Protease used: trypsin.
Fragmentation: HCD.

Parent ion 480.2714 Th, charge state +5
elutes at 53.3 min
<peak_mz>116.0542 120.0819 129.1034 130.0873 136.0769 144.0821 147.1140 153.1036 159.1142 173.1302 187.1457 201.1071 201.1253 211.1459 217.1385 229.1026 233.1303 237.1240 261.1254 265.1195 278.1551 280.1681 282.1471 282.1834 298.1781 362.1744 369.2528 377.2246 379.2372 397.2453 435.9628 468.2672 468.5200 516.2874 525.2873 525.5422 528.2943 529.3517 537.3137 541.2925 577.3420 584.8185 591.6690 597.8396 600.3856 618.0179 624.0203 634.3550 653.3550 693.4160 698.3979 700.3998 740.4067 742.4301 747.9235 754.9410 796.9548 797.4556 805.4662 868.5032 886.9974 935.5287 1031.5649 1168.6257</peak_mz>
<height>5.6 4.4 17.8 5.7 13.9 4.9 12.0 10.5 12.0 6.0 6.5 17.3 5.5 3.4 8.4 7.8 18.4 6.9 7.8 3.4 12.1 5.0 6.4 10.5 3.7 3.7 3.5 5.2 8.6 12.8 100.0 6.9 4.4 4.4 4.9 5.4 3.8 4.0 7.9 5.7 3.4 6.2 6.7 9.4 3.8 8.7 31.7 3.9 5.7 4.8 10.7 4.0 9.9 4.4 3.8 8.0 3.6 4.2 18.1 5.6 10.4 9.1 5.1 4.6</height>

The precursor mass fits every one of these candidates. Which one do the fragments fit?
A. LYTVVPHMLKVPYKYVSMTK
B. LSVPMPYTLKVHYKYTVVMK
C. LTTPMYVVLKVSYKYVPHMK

B
b and y ions matched in the spectrum: 1 for A, 22 for B and 2 for C.

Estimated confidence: high, 99%
Fragment matches: {"129.1034": "y1-H2O", "130.0873": "y1-NH3", "136.0769": "immonium Y", "147.1140": "y1", "173.1302": "a2", "201.1071": "int PM-CO", "201.1253": "b2", "229.1026": "int PM", "237.1240": "int YT-CO", "261.1254": "y2-NH3", "265.1195": "int YT", "278.1551": "y2", "280.1681": "y5-H2O^2+", "282.1834": "b3-H2O", "362.1744": "int PYT", "369.2528": "a4", "377.2246": "y3", "379.2372": "b4-H2O", "397.2453": "b4", "516.2874": "y8^2+", "528.2943": "b5", "537.3137": "y13^3+", "577.3420": "y5", "584.8185": "y9^2+", "591.6690": "y14^3+", "624.0203": "y15^3+", "634.3550": "y10^2+", "698.3979": "y11^2+", "740.4067": "y6", "754.9410": "y12^2+", "796.9548": "y13-NH3^2+", "797.4556": "y13-NH3^2+ iso1", "805.4662": "y13^2+", "868.5032": "y7", "886.9974": "y14^2+", "935.5287": "y15^2+", "1031.5649": "y8", "1168.6257": "y9"}